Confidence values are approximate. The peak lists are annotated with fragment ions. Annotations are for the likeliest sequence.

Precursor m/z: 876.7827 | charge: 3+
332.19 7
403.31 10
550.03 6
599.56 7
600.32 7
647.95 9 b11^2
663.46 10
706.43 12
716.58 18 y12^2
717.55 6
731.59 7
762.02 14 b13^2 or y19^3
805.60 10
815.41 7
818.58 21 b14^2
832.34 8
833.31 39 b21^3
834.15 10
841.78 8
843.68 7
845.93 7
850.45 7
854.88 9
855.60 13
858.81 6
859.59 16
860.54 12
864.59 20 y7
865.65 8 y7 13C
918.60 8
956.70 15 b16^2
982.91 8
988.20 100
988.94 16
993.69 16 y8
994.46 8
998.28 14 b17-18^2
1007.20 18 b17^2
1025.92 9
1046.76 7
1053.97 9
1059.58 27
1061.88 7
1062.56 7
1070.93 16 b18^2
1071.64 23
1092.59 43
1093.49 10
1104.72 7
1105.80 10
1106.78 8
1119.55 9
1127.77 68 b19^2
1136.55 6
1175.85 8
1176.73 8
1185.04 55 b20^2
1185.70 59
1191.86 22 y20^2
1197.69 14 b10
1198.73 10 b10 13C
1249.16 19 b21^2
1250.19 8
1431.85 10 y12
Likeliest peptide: VFVNM[Oxidation]FGRETPVELEFTQIDKL, probability 0.99
PTMs: oxidation on M5
Theoretical neutral mass: 2627.3305 Da
Precursor error: -1.6 ppm
Bonds covered: 11 of 21
From protein: Transcription termination/antitermination protein NusG (nusG, Q06795)
Measured neutral mass: 2627.326 Da
Order not fixed by the main ion series: V1-F2, V3-T10, V12-L14

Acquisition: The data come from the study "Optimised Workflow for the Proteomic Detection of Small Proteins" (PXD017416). The specimen is from Bacillus subtilis subsp. subtilis str. 168. Experimental condition: strain: 168 trp+; material: cells (intracellular proteins); extract: Lys-C digest; method: LTQ Orbitrap Elite, CID. Fragmented using CID. Fragment m/z values are accurate only to about 0.5.